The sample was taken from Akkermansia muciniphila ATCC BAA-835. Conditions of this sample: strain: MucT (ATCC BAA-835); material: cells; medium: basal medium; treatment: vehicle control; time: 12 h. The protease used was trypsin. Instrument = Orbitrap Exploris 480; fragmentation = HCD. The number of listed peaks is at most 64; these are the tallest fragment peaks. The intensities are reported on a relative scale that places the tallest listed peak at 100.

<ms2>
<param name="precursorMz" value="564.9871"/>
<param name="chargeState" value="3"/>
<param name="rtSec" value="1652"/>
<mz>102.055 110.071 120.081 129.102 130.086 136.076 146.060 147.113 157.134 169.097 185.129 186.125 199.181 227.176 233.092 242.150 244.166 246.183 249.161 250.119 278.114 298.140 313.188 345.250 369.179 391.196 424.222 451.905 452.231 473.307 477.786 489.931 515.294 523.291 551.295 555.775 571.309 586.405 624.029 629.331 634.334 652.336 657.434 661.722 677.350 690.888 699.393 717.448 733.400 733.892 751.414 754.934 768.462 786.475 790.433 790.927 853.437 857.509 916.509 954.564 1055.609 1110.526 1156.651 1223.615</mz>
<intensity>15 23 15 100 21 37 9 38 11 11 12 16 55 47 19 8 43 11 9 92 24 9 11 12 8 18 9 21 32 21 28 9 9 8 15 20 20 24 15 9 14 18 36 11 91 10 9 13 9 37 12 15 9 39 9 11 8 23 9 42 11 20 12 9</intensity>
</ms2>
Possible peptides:
  LLLPDHFRSDLAAPK: 90%
PTMs: none
Calculated mass: 1691.9359 Da
Explained intensity: 37%
Cleavages seen: 6 of 14
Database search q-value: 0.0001
Protein match: Hydrolase of the alpha/beta superfamily (Amuc_0482, B2UNV0)
Species: Akkermansia muciniphila
Neutral mass: 1691.939 Da
Residues the ladder does not order: P4-D5, H6-A13
Identified fragments: [(110.071, "imm. H"), (120.081, "imm. F"), (129.102, "y1-H2O"), (130.086, "y1-NH3"), (147.113, "y1"), (199.181, "a2"), (227.176, "b2"), (244.166, "y2"), (451.905, "y12+++"), (571.309, "y10++"), (677.350, "y12++"), (733.892, "y13++"), (790.433, "y14++")]
Likely interfering peptide: NYLAGKLTDKTTPAEALQVVK (4+, m/z 565.82): y2 246.183, b2 278.114, y3 345.250, b3 391.196, y4 473.307, y6 657.434, y7 786.475, y8 857.509, y9 954.564, y10 1055.609, y11 1156.651